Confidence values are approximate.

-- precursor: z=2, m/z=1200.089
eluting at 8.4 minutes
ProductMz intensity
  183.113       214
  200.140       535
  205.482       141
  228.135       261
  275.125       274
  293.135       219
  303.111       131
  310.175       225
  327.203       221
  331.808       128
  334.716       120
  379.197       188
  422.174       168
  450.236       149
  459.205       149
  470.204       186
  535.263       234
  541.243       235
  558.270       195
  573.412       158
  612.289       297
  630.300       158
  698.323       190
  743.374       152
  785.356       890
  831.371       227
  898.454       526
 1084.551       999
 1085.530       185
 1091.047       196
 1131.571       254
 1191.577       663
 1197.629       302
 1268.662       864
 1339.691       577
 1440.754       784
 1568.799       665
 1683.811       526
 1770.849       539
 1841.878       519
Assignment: QVVC[+57.0215]AASDGATAALSVISYLEHH (99%)
Modified residues: carbamidomethylation on C4
Chemical formula: C103H163N29O35S
Calculated mass: 2398.1587 Da
Intensity explained: 84%
Bond coverage: 17 of 22
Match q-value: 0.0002
Source protein: Thioredoxin reductase (trxB, P56431)
Location: 289-311
Taxon: Helicobacter pylori
Neutral mass: 2398.163 Da
Order not shown by the fragments: Q1-V2, C4-A5, G9-A10, S15-V16
Peak assignments: 1084.551 [y9]; 785.356 [y6]; 1268.662 [y11]; 1440.754 [y13]; 1568.799 [y15]; 1191.577 [parent-NH3^2]; 1339.691 [y12]; 1770.849 [y17]; 200.140 [a2]; 898.454 [y7]; 1683.811 [y16]; 1841.878 [y18]; 1197.629 [y10]; 612.289 [b6-NH3]; 275.125 [y2-H2O]; 228.135 [b2]; 541.243 [b5-NH3]; 535.263 [y4]; 831.371 [b8]; 310.175 [b3-NH3]; 327.203 [b3]; 293.135 [y2]; 558.270 [b5]; 698.323 [y5]; 470.204 [b4-NH3]; 422.174 [y3]; 303.111 [internal C[+57.0215]AA]

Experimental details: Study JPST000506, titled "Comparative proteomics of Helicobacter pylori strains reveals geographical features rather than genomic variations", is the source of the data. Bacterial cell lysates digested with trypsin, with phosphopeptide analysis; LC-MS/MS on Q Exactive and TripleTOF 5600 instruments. Proteolytic enzyme: trypsin.